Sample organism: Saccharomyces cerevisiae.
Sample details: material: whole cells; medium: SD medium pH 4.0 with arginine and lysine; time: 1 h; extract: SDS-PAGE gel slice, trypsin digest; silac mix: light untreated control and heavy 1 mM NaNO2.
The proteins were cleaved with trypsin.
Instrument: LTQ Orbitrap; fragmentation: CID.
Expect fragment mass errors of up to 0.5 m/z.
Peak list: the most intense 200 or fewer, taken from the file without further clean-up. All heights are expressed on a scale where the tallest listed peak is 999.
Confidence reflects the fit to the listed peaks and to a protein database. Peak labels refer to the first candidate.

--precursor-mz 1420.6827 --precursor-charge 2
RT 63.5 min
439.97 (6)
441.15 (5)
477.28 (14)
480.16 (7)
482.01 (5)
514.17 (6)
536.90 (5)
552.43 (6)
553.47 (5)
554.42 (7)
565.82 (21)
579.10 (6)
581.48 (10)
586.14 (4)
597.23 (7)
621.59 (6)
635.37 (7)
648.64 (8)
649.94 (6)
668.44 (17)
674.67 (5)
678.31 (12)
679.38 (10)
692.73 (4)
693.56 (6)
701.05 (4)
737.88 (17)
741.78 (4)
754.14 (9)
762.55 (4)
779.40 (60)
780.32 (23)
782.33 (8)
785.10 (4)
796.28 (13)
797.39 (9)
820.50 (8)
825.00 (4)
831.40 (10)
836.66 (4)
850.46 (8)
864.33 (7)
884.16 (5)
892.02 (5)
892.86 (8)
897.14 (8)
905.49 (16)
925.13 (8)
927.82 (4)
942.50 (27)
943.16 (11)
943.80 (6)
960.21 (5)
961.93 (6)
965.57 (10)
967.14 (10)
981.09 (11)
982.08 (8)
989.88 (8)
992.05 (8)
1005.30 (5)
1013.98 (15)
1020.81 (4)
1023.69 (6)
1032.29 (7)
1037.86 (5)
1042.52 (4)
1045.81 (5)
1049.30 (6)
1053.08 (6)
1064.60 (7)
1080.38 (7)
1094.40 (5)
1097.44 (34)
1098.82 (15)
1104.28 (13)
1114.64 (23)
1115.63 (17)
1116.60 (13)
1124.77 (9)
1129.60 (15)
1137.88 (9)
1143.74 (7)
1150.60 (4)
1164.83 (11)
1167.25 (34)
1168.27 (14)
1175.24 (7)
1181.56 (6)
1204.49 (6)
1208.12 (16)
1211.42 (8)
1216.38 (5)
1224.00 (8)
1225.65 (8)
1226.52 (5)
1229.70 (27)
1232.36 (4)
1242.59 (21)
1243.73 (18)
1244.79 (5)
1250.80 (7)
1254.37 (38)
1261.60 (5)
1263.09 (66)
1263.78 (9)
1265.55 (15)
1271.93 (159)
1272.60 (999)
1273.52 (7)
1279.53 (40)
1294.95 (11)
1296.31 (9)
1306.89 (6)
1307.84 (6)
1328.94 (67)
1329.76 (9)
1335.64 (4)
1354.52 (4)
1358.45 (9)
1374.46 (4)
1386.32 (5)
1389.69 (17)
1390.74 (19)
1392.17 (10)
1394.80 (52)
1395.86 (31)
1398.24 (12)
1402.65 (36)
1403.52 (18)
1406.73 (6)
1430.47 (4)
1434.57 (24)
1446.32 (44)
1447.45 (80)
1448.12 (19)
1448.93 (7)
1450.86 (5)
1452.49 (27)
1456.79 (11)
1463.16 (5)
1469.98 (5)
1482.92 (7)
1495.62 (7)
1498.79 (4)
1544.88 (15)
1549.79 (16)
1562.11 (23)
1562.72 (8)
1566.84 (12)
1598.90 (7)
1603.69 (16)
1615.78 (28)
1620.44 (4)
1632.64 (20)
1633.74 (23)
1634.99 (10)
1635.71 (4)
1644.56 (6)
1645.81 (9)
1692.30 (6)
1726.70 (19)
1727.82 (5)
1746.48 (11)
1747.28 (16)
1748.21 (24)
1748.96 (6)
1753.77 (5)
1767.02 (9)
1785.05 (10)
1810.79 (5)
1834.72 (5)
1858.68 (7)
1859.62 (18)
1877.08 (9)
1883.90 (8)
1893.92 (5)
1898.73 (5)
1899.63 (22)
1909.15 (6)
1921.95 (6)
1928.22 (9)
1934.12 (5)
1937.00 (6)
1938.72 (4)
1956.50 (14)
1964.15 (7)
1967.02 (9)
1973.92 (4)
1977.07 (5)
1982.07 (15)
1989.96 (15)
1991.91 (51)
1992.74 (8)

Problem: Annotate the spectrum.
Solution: 779.40 is y(6), 942.50 is y(7), 1114.64 is y(9), 1242.59 is y(10), 1167.25 is y(21) 2+, 1271.93 is y(23) 2+, 1328.94 is y(24) 2+, 1279.53 is b(13), 1394.80 is b(14), 1097.44 is y(9)-NH3, 1615.78 is y(14)-NH3, 1434.57 is b(15)-NH3, 780.32 is y(6) iso1, 1115.63 is y(9) iso1, 1243.73 is y(10) iso1, 1395.86 is b(14) iso1

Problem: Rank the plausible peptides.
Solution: ALIPLGLGDDQDADGFQTAYSEWEPK(+4.03), probability 99%

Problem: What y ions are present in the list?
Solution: y6, y7, y9, y10, y21, y23 and y24.

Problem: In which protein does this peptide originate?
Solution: Sulfite reductase [NADPH] subunit beta (MET5, P47169), residues 804 to 829.

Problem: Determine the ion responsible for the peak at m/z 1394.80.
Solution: Peak m/z 1394.80 -> b(14): the first 14 residues (ALIPLGLGDDQDAD), charge 1+.

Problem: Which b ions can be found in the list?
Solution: b13 and b14.